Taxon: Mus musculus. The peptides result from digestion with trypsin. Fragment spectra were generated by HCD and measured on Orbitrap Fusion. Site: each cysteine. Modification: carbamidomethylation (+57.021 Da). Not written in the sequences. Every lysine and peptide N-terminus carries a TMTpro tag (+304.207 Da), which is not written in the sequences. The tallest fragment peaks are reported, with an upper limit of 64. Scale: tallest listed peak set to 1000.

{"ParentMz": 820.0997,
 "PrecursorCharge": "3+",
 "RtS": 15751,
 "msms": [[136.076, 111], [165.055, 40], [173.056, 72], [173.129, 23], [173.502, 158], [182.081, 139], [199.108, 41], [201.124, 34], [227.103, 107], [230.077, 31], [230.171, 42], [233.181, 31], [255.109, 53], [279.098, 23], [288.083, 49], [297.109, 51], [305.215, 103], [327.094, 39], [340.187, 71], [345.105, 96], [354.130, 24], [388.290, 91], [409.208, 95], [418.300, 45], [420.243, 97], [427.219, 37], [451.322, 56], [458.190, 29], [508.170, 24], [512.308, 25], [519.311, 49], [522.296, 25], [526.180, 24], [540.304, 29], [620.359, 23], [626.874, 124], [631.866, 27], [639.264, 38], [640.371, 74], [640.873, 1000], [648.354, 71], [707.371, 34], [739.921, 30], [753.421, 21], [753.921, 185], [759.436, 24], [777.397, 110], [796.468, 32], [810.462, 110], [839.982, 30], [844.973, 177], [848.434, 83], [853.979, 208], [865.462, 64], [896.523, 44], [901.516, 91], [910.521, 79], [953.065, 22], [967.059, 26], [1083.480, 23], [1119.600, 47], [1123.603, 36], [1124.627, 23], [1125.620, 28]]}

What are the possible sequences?
- DVEEAKPELSLLGDGDY (prob. 99%)

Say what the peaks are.
b6++ at 640.87 | b10++ at 853.98 | b8++ at 753.92 | b10-H2O++ at 844.97 | y1+ at 182.08 | imm Y at 136.08 | b9++ at 810.46 | b4+ at 777.40 | int PE at 227.10 | intact tag at 305.22 | b1+ at 420.24 | int GDGD at 345.11 | b11-H2O++ at 901.52 | b5+ at 848.43 | b11++ at 910.52 | int GD at 173.06 | int PEL at 340.19 | b3+ at 648.35 | y2+ at 297.11 | b2+ at 519.31 | int DGD at 288.08 | int PE-CO at 199.11 | y6+ at 639.26 | int PELS at 427.22 | int LS at 201.12 | int GDG at 230.08 | int PELSL at 540.30 | b6-H2O++ at 631.87 | b12++ at 967.06 | y5+ at 526.18 | y3+ at 354.13 | y5-H2O+ at 508.17 | y2-H2O+ at 279.10 | a3+ at 620.36 | int LS-CO at 173.13

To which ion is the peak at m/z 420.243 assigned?
Peak at m/z 420.243, assigned b1+: the first residue (D), charge 1+.

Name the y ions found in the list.
y1, y2, y3, y5 and y6.

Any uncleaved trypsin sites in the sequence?
No.

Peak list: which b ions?
b1, b2, b3, b4, b5, b6, b8, b9, b10, b11 and b12.